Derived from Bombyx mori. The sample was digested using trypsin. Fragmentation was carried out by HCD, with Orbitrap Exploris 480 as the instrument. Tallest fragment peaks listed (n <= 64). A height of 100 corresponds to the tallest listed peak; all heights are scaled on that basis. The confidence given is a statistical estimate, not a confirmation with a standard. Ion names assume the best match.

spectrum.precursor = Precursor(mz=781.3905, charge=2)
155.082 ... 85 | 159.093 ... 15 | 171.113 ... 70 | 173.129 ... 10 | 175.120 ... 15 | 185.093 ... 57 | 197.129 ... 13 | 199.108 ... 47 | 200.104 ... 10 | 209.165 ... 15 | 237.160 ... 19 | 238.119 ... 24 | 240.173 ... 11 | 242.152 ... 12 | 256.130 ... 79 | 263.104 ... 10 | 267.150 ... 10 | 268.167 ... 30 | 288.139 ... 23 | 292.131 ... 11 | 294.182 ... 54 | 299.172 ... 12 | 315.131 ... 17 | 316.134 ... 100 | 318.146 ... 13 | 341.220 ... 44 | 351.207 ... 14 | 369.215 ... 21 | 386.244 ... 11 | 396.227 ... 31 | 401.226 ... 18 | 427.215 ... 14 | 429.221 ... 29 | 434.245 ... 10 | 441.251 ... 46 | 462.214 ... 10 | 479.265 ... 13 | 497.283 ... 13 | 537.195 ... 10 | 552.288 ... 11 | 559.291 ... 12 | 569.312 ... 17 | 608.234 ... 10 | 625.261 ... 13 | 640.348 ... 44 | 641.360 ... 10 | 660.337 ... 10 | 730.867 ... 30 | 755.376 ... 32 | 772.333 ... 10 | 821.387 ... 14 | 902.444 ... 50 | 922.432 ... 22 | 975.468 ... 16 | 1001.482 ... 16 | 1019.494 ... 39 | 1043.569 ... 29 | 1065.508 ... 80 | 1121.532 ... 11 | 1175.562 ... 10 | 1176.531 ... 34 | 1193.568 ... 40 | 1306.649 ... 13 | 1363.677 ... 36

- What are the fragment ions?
  y2 +FK at 294.182; y3 +F at 441.251; y4 +Q at 569.312; y5 +A at 640.348; y6 +D at 755.376; y7 +F at 902.444; y8 +Y at 1065.508; y9 +Q at 1193.568; y10 +L at 1306.649; y11 +G at 1363.677; y12++ +P at 730.867; b2 +TP at 199.108; b3 +G at 256.130; b4 +L at 369.215; b6 +QY at 660.337; b8 +FD at 922.432; b10 +AQ at 1121.532; y4-NH3 at 552.288; y9-H2O at 1175.562; y9-NH3 at 1176.531; b3-H2O at 238.119; b4-H2O at 351.207; b5-H2O at 479.265; b9-H2O at 975.468; a2 at 171.113; a4 at 341.220; int(PG) at 155.082; int(AQ) at 200.104; int(LQ) at 242.152; int(FD) at 263.104; int(PGL) at 268.167; int(QY) at 292.131; int(GLQ) at 299.172; int(DAQ) at 315.131; int(PGLQ) at 396.227; int(PGLQY) at 559.291

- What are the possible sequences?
  TPGLQYFDAQFFK (0.99)